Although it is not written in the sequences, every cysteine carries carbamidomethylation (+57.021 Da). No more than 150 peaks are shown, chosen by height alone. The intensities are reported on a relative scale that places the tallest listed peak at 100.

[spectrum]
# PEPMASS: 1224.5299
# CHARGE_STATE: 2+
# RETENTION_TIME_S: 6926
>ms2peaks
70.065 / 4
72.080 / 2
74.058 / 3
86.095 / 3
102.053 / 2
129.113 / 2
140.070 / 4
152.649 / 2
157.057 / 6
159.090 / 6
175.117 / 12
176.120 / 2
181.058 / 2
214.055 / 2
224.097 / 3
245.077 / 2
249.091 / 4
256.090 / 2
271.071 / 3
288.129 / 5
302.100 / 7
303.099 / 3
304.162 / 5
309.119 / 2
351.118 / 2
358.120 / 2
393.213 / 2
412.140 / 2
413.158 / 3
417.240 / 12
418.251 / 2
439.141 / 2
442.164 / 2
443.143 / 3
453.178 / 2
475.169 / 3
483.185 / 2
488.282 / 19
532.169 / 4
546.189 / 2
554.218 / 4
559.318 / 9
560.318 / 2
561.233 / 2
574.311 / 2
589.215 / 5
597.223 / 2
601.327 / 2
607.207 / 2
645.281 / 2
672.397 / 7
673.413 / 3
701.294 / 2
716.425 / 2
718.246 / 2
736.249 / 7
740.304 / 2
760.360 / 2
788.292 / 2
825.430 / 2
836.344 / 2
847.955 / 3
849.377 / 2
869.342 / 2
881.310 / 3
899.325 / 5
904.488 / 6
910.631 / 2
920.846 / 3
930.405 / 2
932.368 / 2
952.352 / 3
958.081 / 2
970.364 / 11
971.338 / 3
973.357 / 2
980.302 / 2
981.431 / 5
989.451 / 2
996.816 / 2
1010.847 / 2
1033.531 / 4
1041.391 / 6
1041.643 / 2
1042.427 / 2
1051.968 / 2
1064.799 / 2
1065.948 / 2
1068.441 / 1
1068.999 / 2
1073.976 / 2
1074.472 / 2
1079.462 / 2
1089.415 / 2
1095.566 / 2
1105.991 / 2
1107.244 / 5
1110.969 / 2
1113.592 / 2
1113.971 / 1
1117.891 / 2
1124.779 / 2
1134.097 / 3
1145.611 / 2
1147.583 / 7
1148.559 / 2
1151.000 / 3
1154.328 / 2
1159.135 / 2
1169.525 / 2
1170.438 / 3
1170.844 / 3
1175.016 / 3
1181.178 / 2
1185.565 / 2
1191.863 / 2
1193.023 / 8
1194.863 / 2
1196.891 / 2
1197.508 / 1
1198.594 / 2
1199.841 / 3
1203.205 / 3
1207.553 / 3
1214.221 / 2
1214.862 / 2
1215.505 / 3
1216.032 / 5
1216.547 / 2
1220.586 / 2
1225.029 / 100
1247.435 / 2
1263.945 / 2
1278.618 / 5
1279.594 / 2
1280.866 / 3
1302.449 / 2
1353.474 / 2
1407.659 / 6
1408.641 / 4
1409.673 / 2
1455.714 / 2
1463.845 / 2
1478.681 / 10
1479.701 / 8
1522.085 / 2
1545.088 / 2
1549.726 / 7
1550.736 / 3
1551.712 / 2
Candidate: GDEWTM[Oxidation]YAAEMNETMLAALER
How sure: confident, 99%
Chemical formula: C103H158N26O37S3
Calculated monoisotopic mass: 2447.0443 Da
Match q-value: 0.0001
Species: Haloferax mediterranei
Observed mass: 2447.045 Da
Matched peaks: y1 175.12, y2 304.16, y3 417.24, y4 488.28, y5 559.32, y6 672.40, y8 904.49, y9 1033.53, y10 1147.58, y11 1278.62, y12 1407.66, y13 1478.68, y14 1549.73, y16^2+ 930.41, y18^2+ 1073.98, b3 302.10, b5 589.22, b6 736.25, b7 899.33, b8 970.36, b9 1041.39, b10 1170.44, b6-H2O 718.25, b7-H2O 881.31, b8-H2O 952.35, parent-H2O^2+ 1215.51, parent-NH3^2+ 1216.03, int. DE 245.08, int. TM[Oxidation] 249.09, int. M[Oxidation]YAA 453.18, Imm-L/I 86.10, Imm-E 102.05, Imm-R 129.11, Imm-W 159.09, y1 isotope 176.12, y5 isotope 560.32, y18^2+ isotope 1074.47, y14 isotope 1550.74

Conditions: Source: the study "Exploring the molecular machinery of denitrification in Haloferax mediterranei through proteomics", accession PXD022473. Organism: Haloferax mediterranei ATCC 33500. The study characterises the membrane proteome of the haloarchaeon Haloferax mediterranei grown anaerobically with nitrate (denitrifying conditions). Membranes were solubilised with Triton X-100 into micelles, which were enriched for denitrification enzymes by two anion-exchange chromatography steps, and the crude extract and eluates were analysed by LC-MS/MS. Digest: trypsin. Fragmentation type: CID.